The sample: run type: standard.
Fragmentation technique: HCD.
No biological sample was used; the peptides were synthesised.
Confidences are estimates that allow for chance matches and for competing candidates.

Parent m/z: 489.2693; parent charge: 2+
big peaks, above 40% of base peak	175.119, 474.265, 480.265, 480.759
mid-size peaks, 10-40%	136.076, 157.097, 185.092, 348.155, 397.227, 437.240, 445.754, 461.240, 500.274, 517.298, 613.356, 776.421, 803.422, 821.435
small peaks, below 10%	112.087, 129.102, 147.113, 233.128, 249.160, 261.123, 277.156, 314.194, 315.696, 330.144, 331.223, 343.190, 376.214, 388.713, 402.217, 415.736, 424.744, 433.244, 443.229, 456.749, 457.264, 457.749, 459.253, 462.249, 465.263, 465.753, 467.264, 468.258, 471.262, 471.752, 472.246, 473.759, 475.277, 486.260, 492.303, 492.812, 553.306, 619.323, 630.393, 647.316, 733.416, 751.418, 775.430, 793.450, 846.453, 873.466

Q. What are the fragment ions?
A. 175.119 [y1+]; 331.223 [y2+]; 517.298 [y3+]; 315.696 [y4++]; 793.450 [y5+]; 397.227 [y5++]; 445.754 [y6++]; 185.092 [b2+]; 348.155 [b3+]; 461.240 [b4+]; 647.316 [b5+]; 803.422 [b6+]; 402.217 [b6++]; 314.194 [y2-NH3+]; 500.274 [y3-NH3+]; 613.356 [y4-NH3+]; 776.421 [y5-NH3+]; 388.713 [y5-NH3++]; 873.466 [y6-NH3+]; 437.240 [y6-NH3++]; 330.144 [b3-H2O+]; 443.229 [b4-H2O+]; 157.097 [a2+]; 433.244 [a4+]; 619.323 [a5+]; 775.430 [a6+]; 480.265 [p-H2O++]; 480.759 [p-NH3++]; 233.128 [int PY-CO]; 249.160 [int YL-CO]; 261.123 [int PY]; 277.156 [int YL]; 343.190 [int WR]; 112.087 [imm. R-NH3]; 136.076 [imm. Y]

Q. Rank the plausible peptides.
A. SPYLWRR
Estimated confidence: 99%
Competing matches: -

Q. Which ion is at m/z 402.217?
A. Peak m/z 402.217 -> b6++: the first 6 residues (SPYLWR), charge 2+.

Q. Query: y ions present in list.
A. y1, y2, y3, y4, y5 and y6.

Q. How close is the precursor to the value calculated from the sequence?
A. The error is -0.2 ppm relative to the theoretical m/z of 489.2694.

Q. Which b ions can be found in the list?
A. b2, b3, b4, b5 and b6.